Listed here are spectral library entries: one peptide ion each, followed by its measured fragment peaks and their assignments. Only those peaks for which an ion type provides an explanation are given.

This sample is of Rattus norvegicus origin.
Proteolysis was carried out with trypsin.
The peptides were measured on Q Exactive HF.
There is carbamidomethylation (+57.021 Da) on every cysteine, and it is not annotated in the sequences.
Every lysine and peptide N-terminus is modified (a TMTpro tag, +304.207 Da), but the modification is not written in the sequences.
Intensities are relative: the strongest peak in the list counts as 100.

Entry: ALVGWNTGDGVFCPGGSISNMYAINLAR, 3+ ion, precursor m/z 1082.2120
- 120.081 (12) imm(F)
- 159.092 (7) imm(W)
- 175.119 (8) y1
- 299.135 (6) internal PGGS
- 376.251 (11) b1
- 473.283 (17) y4
- 489.335 (21) b2
- 586.367 (8) y5
- 588.404 (39) b3
- 645.425 (31) b4
- 657.404 (15) y6
- 803.509 (13) a5
- 820.467 (19) y7
- 831.504 (35) b5
- 945.547 (28) b6
- 951.507 (13) y8
- 1046.595 (22) b7
- 1065.551 (13) y9
- 1152.583 (41) y10
- 1218.644 (14) b9
- 1258.642 (10) b10-17
- 1265.667 (12) y11
- 1275.665 (27) b10
- 1346.739 (7) a11
- 1352.699 (9) y12
- 1374.734 (18) b11
- 1409.720 (10) y13
- 1466.742 (11) y14
- 1521.802 (9) b12
- 1545.780 (6) y15-18
- 1563.794 (100) y15
- 1705.812 (6) y16-18
- 1723.825 (19) y16
- 1870.894 (12) y17
Probability: 99%

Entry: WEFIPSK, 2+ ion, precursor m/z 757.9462
- 120.081 (4) imm(F)
- 305.214 (13) tag ion
- 451.320 (14) y1
- 463.299 (9) a1
- 491.294 (16) b1
- 538.352 (5) y2
- 592.340 (3) a2
- 617.394 (5) y3-18
- 620.336 (29) b2
- 635.404 (100) y3
- 739.409 (14) a3
- 748.489 (11) y4
- 767.404 (69) b3
- 852.493 (14) a4
- 880.488 (56) b4
- 895.556 (7) y5
- 1024.599 (7) y6
- 1514.885 (44) precursor
Probability: 99%

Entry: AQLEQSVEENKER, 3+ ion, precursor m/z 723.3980
- 175.119 (71) y1
- 376.251 (65) b1
- 504.310 (76) b2
- 617.393 (68) b3
- 746.436 (96) b4
- 850.506 (57) y4
- 874.495 (32) b5
- 943.515 (40) b6-18
- 961.526 (52) b6
- 979.549 (72) y5
- 1108.592 (79) y6
- 1207.659 (46) y7
- 1294.692 (92) y8
- 1405.727 (34) y9-17
- 1422.751 (96) y9
- 1551.793 (100) y10
- 1664.876 (44) y11
- 1792.934 (73) y12
Probability: 99%

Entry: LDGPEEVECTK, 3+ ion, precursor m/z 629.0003
- 201.123 (6) internal EV-28
- 227.102 (9) internal PE
- 229.118 (5) internal EV
- 305.214 (10) tag ion
- 356.146 (7) internal PEE
- 390.303 (4) a1
- 418.298 (19) b1
- 451.320 (54) y1
- 533.325 (38) b2
- 534.357 (7) y2-18
- 552.367 (52) y2
- 572.336 (7) b3-18
- 590.346 (100) b3
- 687.399 (10) b4
- 694.388 (5) y3-18
- 712.398 (52) y3
- 788.447 (10) a5
- 798.431 (12) b5-18
- 816.442 (82) b5
- 823.430 (12) y4-18
- 841.440 (33) y4
- 917.490 (14) a6
- 927.473 (8) b6-18
- 940.510 (5) y5
- 945.484 (100) b6
- 1044.553 (12) b7
- 1173.595 (8) b8
Probability: 99%